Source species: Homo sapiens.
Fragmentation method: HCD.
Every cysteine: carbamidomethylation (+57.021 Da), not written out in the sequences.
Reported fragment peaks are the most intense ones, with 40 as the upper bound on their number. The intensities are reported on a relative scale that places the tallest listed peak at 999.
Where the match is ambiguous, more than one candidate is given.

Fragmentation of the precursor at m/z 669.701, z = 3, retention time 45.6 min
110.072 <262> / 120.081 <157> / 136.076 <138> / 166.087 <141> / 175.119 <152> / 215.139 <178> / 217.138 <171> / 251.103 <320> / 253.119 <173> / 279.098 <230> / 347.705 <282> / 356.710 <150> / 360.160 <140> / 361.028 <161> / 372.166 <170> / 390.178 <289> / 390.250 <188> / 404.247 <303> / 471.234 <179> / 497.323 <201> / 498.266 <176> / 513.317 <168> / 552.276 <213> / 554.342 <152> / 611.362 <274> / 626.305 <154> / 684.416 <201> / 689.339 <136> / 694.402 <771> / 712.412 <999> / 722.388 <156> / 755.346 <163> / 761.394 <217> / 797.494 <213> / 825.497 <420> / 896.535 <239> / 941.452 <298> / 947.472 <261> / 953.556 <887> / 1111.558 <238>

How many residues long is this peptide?
Number of residues: 20.

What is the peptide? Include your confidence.
1. RVAGLGGTLAGLSVEHVHSF (very high)

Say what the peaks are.
mz,ion
712.412,b8
953.556,b11
694.402,b8-H2O
825.497,b9
404.247,b9-H2O^2+
941.452,y8
390.178,y3
347.705,b8-H2O^2+
611.362,b7
110.072,imm. H
896.535,b10
1111.558,y10
684.416,a8
497.323,b5
471.234,y4-H2O
215.139,internal TL
253.119,y2
372.166,y3-H2O
755.346,y6
120.081,imm. F
626.305,y5
554.342,b6
356.710,b8^2+
166.087,y1

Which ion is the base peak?
m/z: 712.412 | Ion: b8 | Description: the first 8 residues (RVAGLGGT), charge 1+

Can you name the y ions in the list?
y1, y2, y3, y5, y6, y8 and y10.